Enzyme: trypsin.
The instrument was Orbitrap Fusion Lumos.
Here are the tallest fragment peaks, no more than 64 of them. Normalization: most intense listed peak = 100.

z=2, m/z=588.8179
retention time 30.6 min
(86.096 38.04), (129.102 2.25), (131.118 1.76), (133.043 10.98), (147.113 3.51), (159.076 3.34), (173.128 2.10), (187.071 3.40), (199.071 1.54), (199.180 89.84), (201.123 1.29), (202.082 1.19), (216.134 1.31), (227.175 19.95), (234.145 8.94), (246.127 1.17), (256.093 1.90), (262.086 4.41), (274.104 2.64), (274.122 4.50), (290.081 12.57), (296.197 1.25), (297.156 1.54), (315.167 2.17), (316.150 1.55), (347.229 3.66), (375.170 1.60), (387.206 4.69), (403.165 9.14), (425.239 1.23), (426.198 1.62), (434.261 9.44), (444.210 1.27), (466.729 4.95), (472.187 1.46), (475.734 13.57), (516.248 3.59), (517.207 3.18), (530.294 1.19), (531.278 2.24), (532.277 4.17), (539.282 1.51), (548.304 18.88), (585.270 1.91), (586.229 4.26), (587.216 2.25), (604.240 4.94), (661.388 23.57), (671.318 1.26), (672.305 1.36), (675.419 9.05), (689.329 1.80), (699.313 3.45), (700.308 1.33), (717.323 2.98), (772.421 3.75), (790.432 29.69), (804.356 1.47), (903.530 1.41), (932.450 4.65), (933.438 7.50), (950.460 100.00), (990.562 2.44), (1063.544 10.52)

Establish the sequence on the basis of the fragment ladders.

Precursor m/z = 588.8179, charge = 2+, neutral mass = 1175.621 Da.

From the C-terminus, the y series, with water plus one proton (19.018) as its origin:
y1 147.113: +128.095 = K
y2 234.145: +87.032 = S
y3 347.229: +113.084 = L/I
y4 434.261: +87.032 = S
y5 548.304: +114.043 = N
y6 661.388: +113.084 = L/I
y7 790.432: +129.044 = E
y8 950.460: +160.028 = C(+57.02)
y9 1063.544: +113.084 = L/I
From the last y ion to the intact peptide (MH+): 113.08 = L/I

Here is the b series, read from the N-terminus and starting from a proton (1.007):
b2 227.175: +226.168 = tentatively L/I + L/I
b3 387.206: +160.031 = C(+57.02)
b4 516.248: +129.042 = E

Match = IIC(+57.02)EINSLSK, mass (calc.) = 1175.622 Da. These steps cannot tell L from I.

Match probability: 0.99
Peak annotations: L/I immonium 86.096, y1-18 129.102, C(cam) immonium 133.043, y1 147.113, int. SL-28 173.128, a2 199.180, int. SL 201.123, int. NS 202.082, y2-18 216.134, b2 227.175, y2 234.145, int. IC(+57.02)-28 246.127, int. C(+57.02)E-28 262.086, int. IC(+57.02) 274.122, int. C(+57.02)E 290.081, int. INS-18 297.156, int. INS 315.167, y3 347.229, b3 387.206, int. IC(+57.02)E 403.165, y4 434.261, int. EINS 444.210, y8-18^2+ 466.729, y8^2+ 475.734, b4 516.248, int. C(+57.02)EIN 517.207, y5-18 530.294, y5-17 531.278, y9^2+ 532.277, y5 548.304, y6 661.388, y7-18 772.421, y7 790.432, y8-18 932.450, y8-17 933.438, y8 950.460, y9 1063.544
Looks chimeric with: DASIDPFGVKK/2 at m/z 588.82, with b2 187.071, b3 274.104, y6 675.419, y8 903.530, y9 990.562